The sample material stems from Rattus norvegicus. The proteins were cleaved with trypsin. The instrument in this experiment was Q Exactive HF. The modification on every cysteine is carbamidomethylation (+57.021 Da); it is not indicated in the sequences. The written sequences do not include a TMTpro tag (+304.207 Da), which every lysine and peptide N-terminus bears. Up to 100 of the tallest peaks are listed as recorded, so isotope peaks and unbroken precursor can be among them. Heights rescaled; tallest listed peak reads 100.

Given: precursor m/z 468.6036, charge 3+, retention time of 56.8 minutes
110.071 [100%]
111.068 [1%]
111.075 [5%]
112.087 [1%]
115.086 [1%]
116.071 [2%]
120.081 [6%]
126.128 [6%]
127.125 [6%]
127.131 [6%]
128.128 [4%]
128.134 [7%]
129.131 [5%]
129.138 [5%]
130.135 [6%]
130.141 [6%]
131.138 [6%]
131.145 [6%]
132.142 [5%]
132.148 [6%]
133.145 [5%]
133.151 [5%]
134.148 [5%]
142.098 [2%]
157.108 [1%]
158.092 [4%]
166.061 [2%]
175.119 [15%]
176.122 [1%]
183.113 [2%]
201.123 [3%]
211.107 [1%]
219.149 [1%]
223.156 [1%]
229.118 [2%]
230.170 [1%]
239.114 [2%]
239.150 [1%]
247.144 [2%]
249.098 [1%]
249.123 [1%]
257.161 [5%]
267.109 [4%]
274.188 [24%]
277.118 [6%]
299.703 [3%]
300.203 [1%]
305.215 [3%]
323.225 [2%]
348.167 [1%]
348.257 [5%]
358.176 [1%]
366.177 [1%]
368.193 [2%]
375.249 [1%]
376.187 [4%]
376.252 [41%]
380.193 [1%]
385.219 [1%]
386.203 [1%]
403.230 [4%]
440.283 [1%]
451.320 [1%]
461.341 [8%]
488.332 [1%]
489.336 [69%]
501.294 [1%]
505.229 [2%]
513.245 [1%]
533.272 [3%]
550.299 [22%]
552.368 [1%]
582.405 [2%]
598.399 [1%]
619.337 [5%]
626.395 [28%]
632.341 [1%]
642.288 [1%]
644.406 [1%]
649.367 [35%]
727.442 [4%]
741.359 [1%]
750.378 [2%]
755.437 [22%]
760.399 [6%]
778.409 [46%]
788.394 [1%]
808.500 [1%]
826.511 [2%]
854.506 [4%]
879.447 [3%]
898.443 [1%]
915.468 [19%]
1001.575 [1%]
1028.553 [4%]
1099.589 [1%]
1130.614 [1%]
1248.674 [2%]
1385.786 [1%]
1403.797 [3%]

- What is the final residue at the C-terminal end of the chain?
  Arginine (R)

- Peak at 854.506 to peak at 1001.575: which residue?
  Peak-to-peak difference 147.069; matches phenylalanine (F), residue mass 147.068.

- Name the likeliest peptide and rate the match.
  1. AIHEVFEVR, 99%

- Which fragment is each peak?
  110.07 [imm. H] | 111.08 [imm. H iso1] | 112.09 [imm. R-NH3] | 120.08 [imm. F] | 126.13 [reporter ion] | 127.13 [reporter ion] | 127.13 [reporter ion] | 128.13 [reporter ion] | 128.13 [reporter ion] | 129.13 [reporter ion] | 129.14 [reporter ion] | 130.14 [reporter ion] | 130.14 [reporter ion] | 131.14 [reporter ion] | 131.15 [reporter ion] | 132.14 [reporter ion] | 132.15 [reporter ion] | 133.15 [reporter ion] | 133.15 [reporter ion] | 134.15 [reporter ion] | 157.11 [y1-H2O] | 158.09 [y1-NH3] | 175.12 [y1] | 176.12 [y1 iso1] | 201.12 [int. EV-CO] | 211.11 [int. EV-H2O] | 219.15 [int. VF-CO] | 229.12 [int. EV] | 239.11 [int. HE-CO] | 247.14 [int. VF] | 249.10 [int. HE-H2O] | 249.12 [int. FE-CO] | 257.16 [y2-NH3] | 267.11 [int. HE] | 274.19 [y2] | 277.12 [int. FE] | 305.22 [intact tag] | 348.17 [int. HEV-H2O] | 348.26 [a1] | 358.18 [int. EVF-H2O] | 366.18 [int. HEV] | 376.19 [int. EVF] | 376.25 [b1] | 380.19 [int. IHE] | 385.22 [y3-H2O] | 386.20 [y3-NH3] | 403.23 [y3] | 461.34 [a2] | 489.34 [b2] | 501.29 [b6^2] | 505.23 [int. EVFE] | 513.25 [int. HEVF] | 533.27 [y4-NH3] | 550.30 [y4] | 598.40 [a3] | 626.40 [b3] | 632.34 [y5-NH3] | 649.37 [y5] | 727.44 [a4] | 755.44 [b4] | 760.40 [y6-H2O] | 778.41 [y6] | 826.51 [a5] | 854.51 [b5] | 898.44 [y7-NH3] | 915.47 [y7] | 1001.58 [b6] | 1028.55 [y8] | 1130.61 [b7] | 1403.80 [parent]

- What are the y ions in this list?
  y1, y2, y3, y4, y5, y6, y7 and y8.

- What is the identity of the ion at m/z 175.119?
  The signal at m/z 175.119 corresponds to y1, namely the last residue (R), charge 1+.

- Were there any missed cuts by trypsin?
  There are none.

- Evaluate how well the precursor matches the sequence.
  From the calculated m/z, 468.6037, an error of -0.3 ppm follows.